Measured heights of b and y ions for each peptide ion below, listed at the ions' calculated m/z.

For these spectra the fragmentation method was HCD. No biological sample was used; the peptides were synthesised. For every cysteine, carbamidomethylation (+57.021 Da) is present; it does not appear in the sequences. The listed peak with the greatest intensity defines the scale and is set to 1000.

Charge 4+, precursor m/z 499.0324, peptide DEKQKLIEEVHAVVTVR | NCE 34
• 175.12 — 589 (y1)
• 245.08 — 199 (b2)
• 274.19 — 97 (y2)
• 315.17 — 34 (b5²⁺)
• 371.71 — 185 (b6²⁺)
• 373.17 — 100 (b3)
• 375.24 — 467 (y3)
• 391.24 — 531 (y7²⁺)
• 417.91 — 57 (y11³⁺)
• 428.25 — 104 (b7²⁺)
• 440.77 — 205 (y8²⁺)
• 450.57 — 657 (b11³⁺)
• 474.30 — 1000 (y4)
• 492.77 — 41 (b8²⁺)
• 501.23 — 130 (b4)
• 505.29 — 164 (y9²⁺)
• 507.28 — 51 (b13³⁺)
• 557.29 — 148 (b9²⁺)
• 569.81 — 755 (y10²⁺)
• 573.37 — 729 (y5)
• 583.68 — 362 (y15³⁺)
• 606.83 — 199 (b10²⁺)
• 626.36 — 746 (y11²⁺)
• 626.70 — 35 (y16³⁺)
• 629.33 — 161 (b5)
• 644.41 — 741 (y6)
• 675.36 — 221 (b11²⁺)
• 682.90 — 141 (y12²⁺)
• 710.88 — 135 (b12²⁺)
• 746.95 — 65 (y13²⁺)
• 781.47 — 243 (y7)
• 880.54 — 65 (y8)
• 1009.58 — 33 (y9)
• 1212.65 — 32 (b10)

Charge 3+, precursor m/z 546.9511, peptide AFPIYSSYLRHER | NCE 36
• 175.12 — 234 (y1)
• 219.11 — 62 (b2)
• 304.16 — 23 (y2)
• 441.22 — 49 (y3)
• 480.75 — 35 (y7²⁺)
• 524.27 — 141 (y8²⁺)
• 605.80 — 1000 (y9²⁺)
• 662.34 — 458 (y10²⁺)
• 710.87 — 523 (y11²⁺)

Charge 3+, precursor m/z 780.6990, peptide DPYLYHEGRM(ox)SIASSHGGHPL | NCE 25
• 213.09 — 108 (b2)
• 229.15 — 1000 (y2)
• 376.15 — 387 (b3)
• 480.26 — 88 (y5)
• 489.23 — 301 (b4)
• 683.30 — 118 (b11²⁺)
• 704.35 — 203 (y7)
• 711.85 — 151 (y14²⁺)
• 775.36 — 804 (b13²⁺)
• 776.37 — 368 (y15²⁺)
• 789.36 — 88 (b6)
• 791.38 — 258 (y8)
• 844.90 — 445 (y16²⁺)
• 862.42 — 229 (y9)
• 926.43 — 437 (y17²⁺)
• 982.97 — 180 (y18²⁺)
• 1056.47 — 232 (b19²⁺)

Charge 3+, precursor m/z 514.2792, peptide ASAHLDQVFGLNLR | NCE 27
• 175.12 — 23 (y1)
• 288.20 — 25 (y2)
• 298.15 — 16 (b6²⁺)
• 360.21 — 174 (y6²⁺)
• 362.17 — 161 (b7²⁺)
• 367.17 — 38 (b4)
• 402.25 — 138 (y3)
• 409.75 — 15 (y7²⁺)
• 411.71 — 50 (b8²⁺)
• 480.26 — 62 (b5)
• 515.33 — 125 (y4)
• 572.35 — 1000 (y5)
• 595.28 — 78 (b6)
• 691.88 — 17 (y12²⁺)
• 719.42 — 833 (y6)
• 723.34 — 631 (b7)
• 818.49 — 54 (y7)
• 822.41 — 451 (b8)
• 1026.50 — 29 (b10)

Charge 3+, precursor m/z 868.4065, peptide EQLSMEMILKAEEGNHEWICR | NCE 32
• 175.12 — 338 (y1)
• 258.11 — 1000 (b2)
• 335.15 — 201 (y2)
• 371.19 — 139 (b3)
• 448.23 — 221 (y3)
• 450.71 — 68 (y6²⁺)
• 600.76 — 75 (y9²⁺)
• 634.31 — 423 (y4)
• 700.80 — 320 (y11²⁺)
• 763.36 — 424 (y5)
• 764.85 — 600 (y12²⁺)
• 821.39 — 658 (y13²⁺)
• 877.94 — 216 (y14²⁺)
• 900.41 — 192 (y6)
• 943.46 — 445 (y15²⁺)
• 1007.98 — 406 (y16²⁺)
• 1071.48 — 403 (y8)
• 1073.50 — 324 (y17²⁺)
• 1117.01 — 776 (y18²⁺)
• 1173.56 — 467 (y19²⁺)
• 1200.52 — 327 (y9)
• 1329.56 — 415 (y10)
• 1400.60 — 828 (y11)
• 1528.70 — 372 (y12)
• 1641.78 — 277 (y13)
• 1885.90 — 57 (y15)

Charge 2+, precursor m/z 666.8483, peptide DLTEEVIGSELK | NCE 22
• 147.11 — 231 (y1)
• 229.12 — 685 (b2)
• 260.20 — 147 (y2)
• 330.17 — 322 (b3)
• 389.24 — 109 (y3)
• 459.21 — 225 (b4)
• 476.27 — 232 (y4)
• 533.29 — 1000 (y5)
• 552.79 — 767 (y10²⁺)
• 588.25 — 252 (b5)
• 609.33 — 166 (y11²⁺)
• 646.38 — 681 (y6)
• 687.32 — 503 (b6)
• 745.45 — 439 (y7)
• 800.40 — 562 (b7)
• 874.49 — 783 (y8)
• 1003.53 — 457 (y9)
• 1104.58 — 626 (y10)

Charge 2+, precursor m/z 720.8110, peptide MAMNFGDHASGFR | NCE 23
• 175.12 — 131 (y1)
• 203.08 — 180 (b2)
• 448.17 — 134 (b4)
• 466.24 — 188 (y4)
• 497.23 — 87 (y9²⁺)
• 537.28 — 134 (y5)
• 554.25 — 382 (y10²⁺)
• 595.24 — 157 (b5)
• 619.77 — 1000 (y11²⁺)
• 655.29 — 425 (y12²⁺)
• 674.34 — 229 (y6)
• 789.36 — 105 (y7)
• 846.39 — 643 (y8)
• 904.34 — 70 (b8)
• 975.38 — 131 (b9)
• 993.45 — 316 (y9)
• 1107.50 — 188 (y10)
• 1238.54 — 107 (y11)
• 1266.50 — 67 (b12)

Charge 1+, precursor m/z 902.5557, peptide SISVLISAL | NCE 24
• 201.12 — 21 (b2)
• 203.14 — 23 (y2)
• 288.16 — 28 (b3)
• 290.17 — 48 (y3)
• 387.22 — 271 (b4)
• 403.26 — 80 (y4)
• 500.31 — 1000 (b5)
• 516.34 — 207 (y5)
• 613.39 — 667 (b6)
• 615.41 — 38 (y6)
• 700.42 — 323 (b7)
• 702.44 — 72 (y7)
• 771.46 — 363 (b8)

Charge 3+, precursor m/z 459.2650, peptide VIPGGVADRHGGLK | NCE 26
• 147.11 — 32 (y1)
• 213.16 — 94 (b2)
• 260.20 — 6 (y2)
• 334.20 — 7 (y6²⁺)
• 374.24 — 8 (y4)
• 427.24 — 4 (y8²⁺)
• 476.77 — 3 (y9²⁺)
• 505.28 — 33 (y10²⁺)
• 511.30 — 8 (y5)
• 533.79 — 110 (y11²⁺)
• 582.32 — 1000 (y12²⁺)
• 638.86 — 8 (y13²⁺)
• 667.40 — 15 (y6)
• 782.43 — 4 (y7)
• 853.46 — 19 (y8)
• 1066.58 — 2 (y11)

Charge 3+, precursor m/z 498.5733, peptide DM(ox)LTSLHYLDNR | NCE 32
• 175.12 — 66 (y1)
• 263.07 — 433 (b2)
• 289.16 — 1000 (y2)
• 340.67 — 17 (y5²⁺)
• 404.19 — 172 (y3)
• 407.69 — 10 (b7²⁺)
• 409.20 — 455 (y6²⁺)
• 465.74 — 99 (y7²⁺)
• 509.26 — 212 (y8²⁺)
• 517.27 — 420 (y4)
• 559.78 — 523 (y9²⁺)
• 616.33 — 342 (y10²⁺)
• 677.32 — 5 (b6)
• 680.34 — 831 (y5)
• 689.84 — 3 (y11²⁺)
• 817.40 — 315 (y6)
• 930.48 — 53 (y7)
• 1017.51 — 77 (y8)
• 1118.56 — 16 (y9)

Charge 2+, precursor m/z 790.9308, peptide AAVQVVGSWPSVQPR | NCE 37
• 143.08 — 120 (b2)
• 175.12 — 69 (y1)
• 242.15 — 356 (b3)
• 272.17 — 259 (y2)
• 370.21 — 372 (b4)
• 400.23 — 144 (y3)
• 435.24 — 9 (y7²⁺)
• 469.28 — 185 (b5)
• 499.30 — 41 (y4)
• 507.26 — 6 (y9²⁺)
• 568.35 — 14 (b6)
• 586.33 — 58 (y5)
• 606.33 — 5 (y11²⁺)
• 625.37 — 8 (b7)
• 683.38 — 806 (y6)
• 712.40 — 7 (b8)
• 869.46 — 231 (y7)
• 956.49 — 216 (y8)
• 1013.52 — 1000 (y9)
• 1082.56 — 16 (b11)
• 1112.58 — 853 (y10)
• 1211.65 — 302 (y11)
• 1339.71 — 64 (y12)
• 1438.78 — 4 (y13)